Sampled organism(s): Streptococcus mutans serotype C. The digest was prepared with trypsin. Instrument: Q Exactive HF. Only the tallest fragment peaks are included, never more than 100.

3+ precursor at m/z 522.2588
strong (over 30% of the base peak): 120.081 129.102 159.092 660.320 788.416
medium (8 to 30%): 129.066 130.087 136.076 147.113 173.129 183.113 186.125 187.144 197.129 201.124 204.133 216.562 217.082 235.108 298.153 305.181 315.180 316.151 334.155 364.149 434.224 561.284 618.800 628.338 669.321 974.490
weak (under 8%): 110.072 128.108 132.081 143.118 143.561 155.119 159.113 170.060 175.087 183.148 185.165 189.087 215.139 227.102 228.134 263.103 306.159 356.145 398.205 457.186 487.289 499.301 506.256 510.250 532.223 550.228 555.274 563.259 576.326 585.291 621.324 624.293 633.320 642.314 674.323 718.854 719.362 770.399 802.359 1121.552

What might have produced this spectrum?
- GAVTDFWKPEETGK	confident, 99%

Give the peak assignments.
660.320: y6, 129.102: y1-H2O, 120.081: Imm-F, 788.416: y7, 159.092: Imm-W, 669.321: y11 2+, 974.490: y8, 129.066: b2, 364.149: int(TDF), 305.181: y3, 147.113: y1, 217.082: int(TD), 204.133: y2, 130.087: y1-NH3, 315.180: int(WK), 561.284: y9 2+, 173.129: int(VT-CO), 618.800: y10 2+, 434.224: y4, 183.113: int(VT-H2O), 201.124: int(VT), 316.151: int(VTD), 334.155: int(FW), 186.125: y2-H2O, 235.108: int(DF-CO), 642.314: y6-H2O, 770.399: y7-H2O, 719.362: y12 2+ isotope, 718.854: y12 2+, 550.228: int(TDFW), 189.087: int(TD-CO), 1121.552: y9, 356.145: int(PEE), 227.102: int(PE), 306.159: int(FW-CO), 228.134: b3, 263.103: int(DF)